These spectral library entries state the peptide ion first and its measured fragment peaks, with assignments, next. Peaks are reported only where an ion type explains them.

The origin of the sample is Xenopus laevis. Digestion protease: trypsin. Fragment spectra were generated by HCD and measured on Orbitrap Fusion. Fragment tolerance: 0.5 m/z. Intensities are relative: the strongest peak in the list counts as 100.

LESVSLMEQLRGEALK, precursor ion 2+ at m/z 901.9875
147.05 57 y1
215.12 25 a2
243.11 47 b2
260.22 19 y2
312.13 39 b3-H2O
330.10 52 b3
411.15 27 b4-H2O
516.19 19 b5
687.96 100 y12++
737.38 24 y13++
781.02 59 y14++
845.36 19 y15++
914.45 25 y8
1043.55 28 y9
1174.54 48 y10
1175.51 34 y10 M+1
1287.67 16 y11
1374.63 56 y12
1375.65 40 y12 M+1
Confidence: firm, 99%